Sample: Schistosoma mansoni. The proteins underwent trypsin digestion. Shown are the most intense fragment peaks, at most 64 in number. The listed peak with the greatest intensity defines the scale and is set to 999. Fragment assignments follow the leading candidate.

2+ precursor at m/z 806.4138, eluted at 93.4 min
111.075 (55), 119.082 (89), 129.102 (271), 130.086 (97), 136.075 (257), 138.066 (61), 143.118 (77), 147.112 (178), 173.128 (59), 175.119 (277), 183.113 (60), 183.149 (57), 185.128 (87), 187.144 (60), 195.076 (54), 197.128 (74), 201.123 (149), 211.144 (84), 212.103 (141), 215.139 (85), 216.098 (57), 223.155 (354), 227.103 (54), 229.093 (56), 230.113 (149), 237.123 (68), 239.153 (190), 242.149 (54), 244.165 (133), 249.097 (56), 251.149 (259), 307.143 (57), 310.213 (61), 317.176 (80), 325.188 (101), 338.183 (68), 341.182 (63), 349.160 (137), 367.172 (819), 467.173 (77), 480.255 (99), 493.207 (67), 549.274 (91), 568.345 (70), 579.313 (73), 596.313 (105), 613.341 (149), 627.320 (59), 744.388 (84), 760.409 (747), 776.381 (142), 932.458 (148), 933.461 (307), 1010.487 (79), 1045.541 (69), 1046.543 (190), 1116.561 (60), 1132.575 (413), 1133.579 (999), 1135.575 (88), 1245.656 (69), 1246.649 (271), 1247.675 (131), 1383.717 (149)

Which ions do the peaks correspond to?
{"y1 +R": 175.12, "y5": 613.34, "y6 +F": 760.41, "y8 +GD": 932.46, "y9 +I": 1045.54, "y10 +S": 1132.58, "y11 +I": 1245.66, "b2 +TQ": 230.11, "b3 +H": 367.17, "b4 +I": 480.26, "y5-NH3": 596.31, "b2-H2O": 212.10, "b3-H2O": 349.16, "b5-H2O": 549.27, "int PNI": 325.19, "int HIS": 338.18}

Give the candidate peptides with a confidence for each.
TQHISIGDFPNINR
Reliability: high

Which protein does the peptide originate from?
Eh domain containing/past-1-related (A0A3Q0KGY0), residues 343 to 356.

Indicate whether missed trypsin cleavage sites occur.
Zero.

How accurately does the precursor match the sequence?
Compared with the calculated m/z (806.4155), the error amounts to -2.1 ppm.

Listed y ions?
y1, y5, y6, y8, y9, y10 and y11.